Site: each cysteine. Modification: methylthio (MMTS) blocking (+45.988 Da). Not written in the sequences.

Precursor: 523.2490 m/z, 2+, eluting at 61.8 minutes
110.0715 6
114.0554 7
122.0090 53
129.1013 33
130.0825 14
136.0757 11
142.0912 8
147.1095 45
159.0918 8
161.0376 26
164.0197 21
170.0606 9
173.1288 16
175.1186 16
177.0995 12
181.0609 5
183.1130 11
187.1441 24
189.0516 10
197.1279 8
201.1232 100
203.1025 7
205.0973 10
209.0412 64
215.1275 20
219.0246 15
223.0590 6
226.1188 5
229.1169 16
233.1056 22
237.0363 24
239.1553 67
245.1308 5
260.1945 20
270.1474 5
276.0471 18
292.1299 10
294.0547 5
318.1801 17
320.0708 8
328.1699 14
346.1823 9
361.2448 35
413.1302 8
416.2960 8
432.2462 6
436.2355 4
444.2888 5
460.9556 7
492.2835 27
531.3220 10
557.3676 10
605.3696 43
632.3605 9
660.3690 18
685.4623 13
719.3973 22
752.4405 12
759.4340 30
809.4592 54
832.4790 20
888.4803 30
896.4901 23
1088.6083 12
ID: CSGFLMTLK (confidence 0.99)
Mods: only the fixed ones | Elemental formula: C45H76N10O12S3 | Theoretical neutral mass: 1044.4806 Da | Precursor error: +2.7 ppm | Matched intensity: 39% | Bonds covered: 7 of 8 | Measured neutral mass: 1044.483 Da | Residues whose order the peaks leave open: L8-K9
Ion assignments: a1 = 122.0090, y1-H2O = 129.1013, a2 = 209.0412, b2-H2O = 219.0246, b2 = 237.0363, y2 = 260.1945, b3-H2O = 276.0471, internal SGF = 292.1299, b3 = 294.0547, internal GFL = 318.1801, internal LMT-H2O = 328.1699, internal LMT = 346.1823, y3 = 361.2448, y4 = 492.2835, y5 = 605.3696, y6 = 752.4405, y7 = 809.4592, y8 = 896.4901
Further peaks fit a co-eluting peptide: LTLSSLIDGK [z=2] - y4 = 432.2462, y6 = 632.3605, y7 = 719.3973, y8 = 832.4790

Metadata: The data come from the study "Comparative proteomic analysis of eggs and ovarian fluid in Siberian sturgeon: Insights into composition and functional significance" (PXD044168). The sample was prepared from Acipenser baerii. Proteins were digested with trypsin. Recorded on Orbitrap Exploris 480.